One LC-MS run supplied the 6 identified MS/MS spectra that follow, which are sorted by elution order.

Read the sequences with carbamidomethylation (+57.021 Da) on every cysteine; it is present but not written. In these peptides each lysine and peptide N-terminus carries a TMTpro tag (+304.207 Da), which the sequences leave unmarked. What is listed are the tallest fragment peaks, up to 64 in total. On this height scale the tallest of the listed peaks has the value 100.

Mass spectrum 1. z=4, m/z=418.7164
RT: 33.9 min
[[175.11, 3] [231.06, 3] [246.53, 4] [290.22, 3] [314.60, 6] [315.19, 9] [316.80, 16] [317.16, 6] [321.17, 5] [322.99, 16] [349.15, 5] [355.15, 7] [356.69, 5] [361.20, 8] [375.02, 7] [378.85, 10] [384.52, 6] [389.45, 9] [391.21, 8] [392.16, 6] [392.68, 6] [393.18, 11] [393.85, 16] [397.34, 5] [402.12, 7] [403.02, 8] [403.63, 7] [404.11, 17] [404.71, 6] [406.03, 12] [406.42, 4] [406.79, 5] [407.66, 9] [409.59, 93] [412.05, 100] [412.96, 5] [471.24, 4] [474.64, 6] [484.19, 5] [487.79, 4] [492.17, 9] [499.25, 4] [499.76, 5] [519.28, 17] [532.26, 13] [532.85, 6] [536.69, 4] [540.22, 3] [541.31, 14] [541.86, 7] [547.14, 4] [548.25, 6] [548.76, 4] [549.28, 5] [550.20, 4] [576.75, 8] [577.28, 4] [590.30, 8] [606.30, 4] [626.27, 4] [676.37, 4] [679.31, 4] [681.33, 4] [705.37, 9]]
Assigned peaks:
- 175.11: y1+
- 391.21: y3+
- 492.17: y4+
- 315.19: y5++
- 322.99: y8+++
- 541.31: y9++
- 576.75: y10++
- 626.27: y11++
- 519.28: b2+
- 705.37: b4+
- 471.24: b6++
- 393.85: b8+++
- 532.26: y9-H2O++
- 412.05: y11-H2O+++
Peptide call: DVADHVTHTSER isolated at M+1, probability 0.99
Calculated mass: 1669.8345 Da; Observed mass: 1670.836 Da (M+1 peak); Order taken from the database: H5-V6, S10-E11

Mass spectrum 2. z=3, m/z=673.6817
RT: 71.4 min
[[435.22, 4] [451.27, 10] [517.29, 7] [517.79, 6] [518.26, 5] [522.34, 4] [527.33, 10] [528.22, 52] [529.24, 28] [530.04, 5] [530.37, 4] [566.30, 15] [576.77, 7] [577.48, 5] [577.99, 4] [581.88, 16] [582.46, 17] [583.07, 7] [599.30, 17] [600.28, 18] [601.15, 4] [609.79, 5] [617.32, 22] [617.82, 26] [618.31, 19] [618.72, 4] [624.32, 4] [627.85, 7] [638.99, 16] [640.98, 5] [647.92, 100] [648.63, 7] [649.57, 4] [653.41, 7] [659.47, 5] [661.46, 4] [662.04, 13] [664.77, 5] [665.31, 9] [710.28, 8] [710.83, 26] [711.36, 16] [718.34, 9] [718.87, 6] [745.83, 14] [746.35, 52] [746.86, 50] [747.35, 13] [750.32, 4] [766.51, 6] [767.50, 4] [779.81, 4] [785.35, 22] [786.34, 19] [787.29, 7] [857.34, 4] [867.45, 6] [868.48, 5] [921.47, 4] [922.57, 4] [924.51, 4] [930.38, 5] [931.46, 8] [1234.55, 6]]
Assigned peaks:
- 528.22: y5+
- 599.30: y6+
- 785.35: y7+
- 517.29: b8++
- 581.88: b9++
- 710.83: b11++
- 746.35: b12++
- 435.22: a2+
- 617.32: b10++ or b4-H2O+
Peptide call: ASDGGVELEAWAPAQGR isolated at M+1, probability 0.90
Calculated mass: 2017.0190 Da; Protein match: Alpha-glucosidase (KY5_1123, A0A291Q332); Observed mass: 2018.023 Da (M+1 peak); Order taken from the database: A1-L8, P13-R17

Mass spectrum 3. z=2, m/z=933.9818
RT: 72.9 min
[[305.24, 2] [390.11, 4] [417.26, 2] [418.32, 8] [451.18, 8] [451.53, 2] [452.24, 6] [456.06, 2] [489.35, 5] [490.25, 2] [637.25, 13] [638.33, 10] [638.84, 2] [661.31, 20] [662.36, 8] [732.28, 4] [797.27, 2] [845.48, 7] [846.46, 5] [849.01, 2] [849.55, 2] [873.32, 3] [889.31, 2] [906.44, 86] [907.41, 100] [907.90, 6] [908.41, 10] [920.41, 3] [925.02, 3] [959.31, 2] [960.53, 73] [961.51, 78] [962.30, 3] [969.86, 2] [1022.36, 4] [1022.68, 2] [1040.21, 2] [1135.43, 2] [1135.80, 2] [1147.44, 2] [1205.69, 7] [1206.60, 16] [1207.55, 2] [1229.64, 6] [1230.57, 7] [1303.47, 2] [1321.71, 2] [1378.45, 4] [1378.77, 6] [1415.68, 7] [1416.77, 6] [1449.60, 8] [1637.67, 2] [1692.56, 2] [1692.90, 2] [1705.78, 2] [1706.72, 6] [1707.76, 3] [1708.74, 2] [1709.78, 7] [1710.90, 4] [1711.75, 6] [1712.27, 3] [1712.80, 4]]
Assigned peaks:
- 451.18: y3+
- 637.25: y5+
- 906.44: y8+
- 1205.69: y11+
- 418.32: b1+
- 489.35: b2+
- 661.31: b4+
- 732.28: b5+
- 845.48: b6+
- 960.53: b7+
- 1229.64: b10+
- 1415.68: b12+
- 889.31: y8-NH3+
- 490.25: b2+ M+1
- 662.36: b4+ M+1
- 1416.77: b12+ M+1
Peptide call: LAGDAIDPGDADYLR isolated at M+1, probability 0.99
Calculated mass: 1864.9491 Da; Protein match: Aminoglycoside phosphotransferase domain-containing protein (KY5_6316c, A0A291QIM6); Observed mass: 1865.949 Da (M+1 peak); Order taken from the database: G3-D4, P8-D10, A11-D12, Y13-R15

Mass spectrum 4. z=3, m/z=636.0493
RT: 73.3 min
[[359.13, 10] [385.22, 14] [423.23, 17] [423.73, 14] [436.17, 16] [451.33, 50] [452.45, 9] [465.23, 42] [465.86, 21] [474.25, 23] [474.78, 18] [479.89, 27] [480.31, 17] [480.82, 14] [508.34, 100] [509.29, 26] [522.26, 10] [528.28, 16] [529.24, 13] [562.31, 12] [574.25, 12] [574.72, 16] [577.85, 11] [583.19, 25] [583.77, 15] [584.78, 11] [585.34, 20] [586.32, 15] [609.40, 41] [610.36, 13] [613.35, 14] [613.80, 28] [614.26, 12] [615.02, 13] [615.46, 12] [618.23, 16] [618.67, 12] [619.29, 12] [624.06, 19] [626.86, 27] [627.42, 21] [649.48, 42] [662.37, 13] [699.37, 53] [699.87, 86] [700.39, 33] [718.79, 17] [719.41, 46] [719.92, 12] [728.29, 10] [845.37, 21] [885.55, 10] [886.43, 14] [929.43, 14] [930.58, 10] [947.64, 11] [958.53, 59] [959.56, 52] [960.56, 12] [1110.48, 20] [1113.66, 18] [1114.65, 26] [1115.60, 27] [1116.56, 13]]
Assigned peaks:
- 451.33: y1+
- 508.34: y2+
- 609.40: y3+
- 947.64: y7+
- 474.25: y7++
- 845.37: b5+
- 958.53: b6+
- 479.89: b6++
- 528.28: b7++
- 613.35: b9++
- 699.87: b11++
- 662.37: y4-H2O+
- 719.41: y5-H2O+ or b12-H2O++
- 452.45: y1+ M+1
- 509.29: y2+ M+1
- 610.36: y3+ M+1
Peptide call: SEPVQLPLGATGK isolated at M+1, probability 0.99
Calculated mass: 1904.1228 Da; Protein match: Secreted protein (KY5_3790c, A0A291QB71); Observed mass: 1905.126 Da (M+1 peak); Order taken from the database: S1-Q5, L8-G9

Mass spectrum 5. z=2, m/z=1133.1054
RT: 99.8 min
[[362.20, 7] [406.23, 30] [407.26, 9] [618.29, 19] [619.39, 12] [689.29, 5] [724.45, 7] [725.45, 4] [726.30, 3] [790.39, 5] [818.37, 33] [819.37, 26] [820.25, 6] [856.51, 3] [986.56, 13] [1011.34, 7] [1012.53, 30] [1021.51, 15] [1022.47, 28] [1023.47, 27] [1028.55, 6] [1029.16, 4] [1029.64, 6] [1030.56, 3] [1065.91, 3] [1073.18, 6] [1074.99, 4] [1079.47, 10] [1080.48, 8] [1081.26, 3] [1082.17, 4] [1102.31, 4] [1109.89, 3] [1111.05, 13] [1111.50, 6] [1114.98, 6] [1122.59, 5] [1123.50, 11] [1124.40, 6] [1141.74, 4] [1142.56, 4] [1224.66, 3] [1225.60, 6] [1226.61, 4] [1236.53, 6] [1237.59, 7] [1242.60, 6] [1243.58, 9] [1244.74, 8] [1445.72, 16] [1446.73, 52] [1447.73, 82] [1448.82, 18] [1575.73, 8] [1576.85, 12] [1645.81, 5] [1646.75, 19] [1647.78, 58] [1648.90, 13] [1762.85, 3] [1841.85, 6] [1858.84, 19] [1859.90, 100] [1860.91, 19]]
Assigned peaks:
- 724.45: y6+
- 1021.51: y9+
- 1122.59: y10+
- 1445.72: y13+
- 1645.81: y15+
- 406.23: b1+
- 618.29: b3+
- 689.29: b4+
- 818.37: b5+
- 1028.55: b7+
- 1141.74: b8+
- 1242.60: b9+
- 1224.66: b9-H2O+
- 1225.60: b9-NH3+
- 790.39: a5+
- 407.26: b1+ M+1
- 725.45: y6+ M+1
- 1226.61: b9-NH3+ M+1
Peptide call: TPDAEPLLTPAEVATMFR isolated at M+2, probability 0.90
Calculated mass: 2262.1891 Da; Protein match: Putative DNA-binding protein (KY5_3882c, A0A291QAS1); Observed mass: 2264.196 Da (M+2 peak); Order taken from the database: P2-D3, P6-L7, P10-E12, V13-R18

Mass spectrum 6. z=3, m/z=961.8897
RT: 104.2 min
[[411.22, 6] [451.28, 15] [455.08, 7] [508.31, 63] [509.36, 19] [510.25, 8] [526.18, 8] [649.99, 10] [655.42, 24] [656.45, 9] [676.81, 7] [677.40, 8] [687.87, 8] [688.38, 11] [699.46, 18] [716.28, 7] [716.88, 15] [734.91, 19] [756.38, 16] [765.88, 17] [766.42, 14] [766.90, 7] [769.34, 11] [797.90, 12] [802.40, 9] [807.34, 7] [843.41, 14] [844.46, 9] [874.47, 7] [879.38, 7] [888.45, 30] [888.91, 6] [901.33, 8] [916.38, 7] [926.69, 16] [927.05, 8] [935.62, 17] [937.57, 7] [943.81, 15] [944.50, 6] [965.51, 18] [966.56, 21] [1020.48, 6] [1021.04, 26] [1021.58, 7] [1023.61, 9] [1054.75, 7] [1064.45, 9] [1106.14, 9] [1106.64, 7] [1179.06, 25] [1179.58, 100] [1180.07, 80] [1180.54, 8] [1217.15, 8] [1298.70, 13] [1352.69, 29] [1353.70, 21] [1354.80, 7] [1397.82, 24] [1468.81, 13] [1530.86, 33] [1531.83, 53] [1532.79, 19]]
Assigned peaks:
- 451.28: y1+
- 508.31: y2+
- 655.42: y3+
- 756.38: y4+
- 843.41: y5+
- 1352.69: y10+
- 676.81: y10++
- 802.40: b5+
- 965.51: b6+
- 687.87: b10++
- 716.88: b11++
- 1530.86: b12+
- 765.88: b12++
- 1021.04: b17++
- 1064.45: b18++
- 1217.15: b21++
- 1179.58: b20-H2O++
- 937.57: a6+
- 509.36: y2+ M+1
- 656.45: y3+ M+1
- 844.46: y5+ M+1
- 1353.70: y10+ M+1
Peptide call: IGVDLYPLQAGVPLAEVSTFGK isolated at M+1, probability 0.90
Calculated mass: 2881.6450 Da; Protein match: 5-keto-2-deoxygluconokinase (KY5_2886c, A0A291Q8Z2); Observed mass: 2882.647 Da (M+1 peak); Order taken from the database: I1-L5, P7-A10, P13-V17

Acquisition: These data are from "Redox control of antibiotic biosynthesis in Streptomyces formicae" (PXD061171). The origin of the sample is Streptomyces formicae. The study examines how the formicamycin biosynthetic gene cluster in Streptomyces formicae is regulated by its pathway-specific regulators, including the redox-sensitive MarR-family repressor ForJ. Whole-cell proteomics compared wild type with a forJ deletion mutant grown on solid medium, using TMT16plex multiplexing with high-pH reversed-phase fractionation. Biomass from SFM agar (5 days, cellophane) lysed in SDS, chloroform/methanol precipitation, trypsin digestion in SDC, TMT16plex labelling, pooled, high-pH reversed-phase fractionation, LC-MS/MS on Orbitrap Eclipse. Recorded for this sample: material: whole-cell biomass; medium: SFM agar; time: 5 days growth. Cleavage enzyme: trypsin. The fragmentation method was CID, and the measurements were made on Orbitrap Eclipse. Fragment tolerance: 0.5 m/z.